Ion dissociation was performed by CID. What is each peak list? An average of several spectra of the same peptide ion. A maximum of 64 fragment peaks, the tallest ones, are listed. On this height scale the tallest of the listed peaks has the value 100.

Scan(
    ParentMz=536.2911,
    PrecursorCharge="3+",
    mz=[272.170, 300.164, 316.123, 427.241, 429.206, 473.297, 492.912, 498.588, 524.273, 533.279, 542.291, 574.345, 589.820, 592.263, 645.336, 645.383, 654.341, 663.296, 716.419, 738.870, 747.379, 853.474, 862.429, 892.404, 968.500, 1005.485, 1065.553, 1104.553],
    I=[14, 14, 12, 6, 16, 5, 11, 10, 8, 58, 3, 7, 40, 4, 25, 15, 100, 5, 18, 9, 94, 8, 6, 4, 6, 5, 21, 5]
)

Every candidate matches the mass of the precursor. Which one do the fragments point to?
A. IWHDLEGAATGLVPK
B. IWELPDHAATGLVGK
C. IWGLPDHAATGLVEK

Option B. The matched b and y ions number 3 for A, 15 for B and 3 for C.

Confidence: 0.99
Fragment assignments: a2 272.170, b2 300.164, internal-WE 316.123, y9²⁺ 427.241, b3 429.206, y5 473.297, y14³⁺ 498.588, b4-H2O 524.273, y11²⁺ 533.279, b4 542.291, y6 574.345, y12²⁺ 589.820, y13-H2O²⁺ 645.336, y7 645.383, y13²⁺ 654.341, y8 716.419, y14-NH3²⁺ 738.870, y14²⁺ 747.379, y9 853.474, y10 968.500, y11 1065.553